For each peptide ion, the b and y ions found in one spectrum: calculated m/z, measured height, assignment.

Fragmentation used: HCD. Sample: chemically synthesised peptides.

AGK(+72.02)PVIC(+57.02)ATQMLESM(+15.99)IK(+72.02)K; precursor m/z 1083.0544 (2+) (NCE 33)
129.066 / 4 b2,
147.113 / 6 y1,
329.182 / 100 b3,
347.229 / 22 y2,
426.235 / 9 b4,
460.313 / 9 y3,
525.303 / 18 b5,
607.348 / 7 y4,
638.387 / 7 b6,
671.846 / 3 b12 2+,
694.380 / 17 y5,
798.418 / 4 b7,
823.423 / 14 y6,
909.944 / 18 b16 2+,
936.507 / 15 y7,
1067.547 / 15 y8,
1195.606 / 8 y9,
1296.654 / 15 y10,
1367.691 / 16 y11,
1640.806 / 3 y13

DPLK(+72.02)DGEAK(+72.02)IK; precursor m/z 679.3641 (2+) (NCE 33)
147.113 / 23 y1,
213.087 / 46 b2,
260.197 / 24 y2,
326.171 / 29 b3,
460.313 / 15 y3,
526.287 / 24 b4,
531.350 / 19 y4,
621.851 / 25 y10 2+,
641.314 / 10 b5,
660.393 / 6 y5,
717.414 / 51 y6,
832.441 / 100 y7,
898.415 / 10 b8,
1032.557 / 76 y8,
1098.531 / 18 b9,
1145.641 / 21 y9

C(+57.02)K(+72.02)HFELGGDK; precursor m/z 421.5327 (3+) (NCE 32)
147.113 / 51 y1,
188.595 / 4 y4 2+,
245.137 / 9 y5 2+,
249.610 / 4 b3 2+,
262.140 / 15 y2,
319.161 / 17 y3,
376.183 / 100 y4,
383.193 / 3 y7 2+,
444.208 / 1 b6 2+,
451.722 / 15 y8 2+,
472.718 / 3 b7 2+,
489.267 / 49 y5,
501.229 / 1 b8 2+,
551.780 / 6 y9 2+,
618.309 / 14 y6,
765.378 / 6 y7,
902.437 / 1 y8,
944.429 / 2 b7

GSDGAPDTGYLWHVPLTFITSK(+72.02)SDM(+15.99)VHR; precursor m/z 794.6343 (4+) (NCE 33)
145.061 / 25 b2,
175.119 / 55 y1,
260.088 / 32 b3,
279.644 / 4 y4 2+,
312.178 / 24 y2,
317.109 / 20 b4,
380.674 / 5 y6 2+,
388.146 / 39 b5,
411.246 / 9 y3,
480.732 / 12 y7 2+,
524.248 / 12 y8 2+,
558.282 / 21 y4,
574.772 / 16 y9 2+,
631.314 / 10 y10 2+,
673.309 / 11 y5,
704.848 / 3 y11 2+,
755.372 / 24 y12 2+,
760.341 / 59 y6,
811.914 / 3 y13 2+,
860.440 / 36 y14 2+,
909.975 / 6 y15 2+,
930.130 / 9 y23 3+,
960.457 / 26 y7,
978.504 / 9 y16 2+,
1047.489 / 62 y8,
1128.086 / 4 y18 2+,
1148.536 / 100 y9,
1261.620 / 26 y10,
1408.689 / 13 y11,
1509.737 / 11 y12,
1719.873 / 22 y14

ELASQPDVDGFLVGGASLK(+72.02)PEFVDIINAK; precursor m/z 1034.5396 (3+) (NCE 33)
147.113 / 2 y1,
218.150 / 6 y2,
243.134 / 10 b2,
314.171 / 9 b3,
332.193 / 16 y3,
445.277 / 17 y4,
529.262 / 9 b5,
558.361 / 14 y5,
573.314 / 8 y10 2+,
673.372 / 15 y11 2+,
673.388 / 15 y6,
772.456 / 7 y7,
840.410 / 4 b8,
919.525 / 15 y8,
1012.458 / 6 b10,
1048.567 / 6 y9,
1145.620 / 100 y10,
1159.527 / 14 b11,
1272.611 / 8 b12,
1272.629 / 8 b24 2+,
1345.736 / 16 y11,
1371.679 / 3 b13,
1458.820 / 3 y12,
1545.852 / 5 y13,
1730.932 / 4 y16